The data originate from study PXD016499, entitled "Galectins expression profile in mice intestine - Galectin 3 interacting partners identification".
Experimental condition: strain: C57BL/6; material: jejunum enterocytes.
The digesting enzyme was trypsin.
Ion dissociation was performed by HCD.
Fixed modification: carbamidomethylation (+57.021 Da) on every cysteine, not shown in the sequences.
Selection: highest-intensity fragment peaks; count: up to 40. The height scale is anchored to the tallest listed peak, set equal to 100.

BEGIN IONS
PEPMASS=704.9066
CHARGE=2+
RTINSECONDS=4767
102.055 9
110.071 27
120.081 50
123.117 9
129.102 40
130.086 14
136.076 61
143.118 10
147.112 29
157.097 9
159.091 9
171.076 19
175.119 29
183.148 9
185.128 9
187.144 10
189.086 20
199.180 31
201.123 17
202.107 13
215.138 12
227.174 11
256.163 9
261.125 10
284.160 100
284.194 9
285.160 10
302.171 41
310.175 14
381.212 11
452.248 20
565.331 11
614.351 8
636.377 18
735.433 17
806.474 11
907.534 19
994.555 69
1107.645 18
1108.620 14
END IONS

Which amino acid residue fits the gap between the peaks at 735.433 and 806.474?
The gap equals 71.041 and corresponds to alanine (A), which has a residue mass of 71.037.

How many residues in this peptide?
Peptide length = 14 residues.

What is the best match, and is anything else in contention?
STLISTAVALAAYK (99%)

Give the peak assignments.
[(147.112, "y1"), (310.175, "y2"), (381.212, "y3"), (452.248, "y4"), (565.331, "y5"), (636.377, "y6"), (735.433, "y7"), (806.474, "y8"), (907.534, "y9"), (994.555, "y10"), (1107.645, "y11"), (189.086, "b2"), (302.171, "b3"), (129.102, "y1-18"), (130.086, "y1-17"), (171.076, "b2-18"), (284.160, "b3-18"), (185.128, "internal AL"), (187.144, "internal TL-28"), (199.180, "internal LI-28"), (201.123, "internal IS"), (215.138, "internal TL"), (227.174, "internal LI"), (256.163, "internal ALA"), (284.194, "internal VAL"), (136.076, "Imm-Y")]

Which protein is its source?
Xanthine dehydrogenase/oxidase (Xdh, Q00519), residues 808 to 821.

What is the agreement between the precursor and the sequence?
The expected m/z is 704.9059, making the error +0.9 ppm.

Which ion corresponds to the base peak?
The peak at m/z 284.160 is assigned to b3-18, which represents the first 3 residues (STL), charge 1+ after loss of water.

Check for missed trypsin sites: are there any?
No site was missed.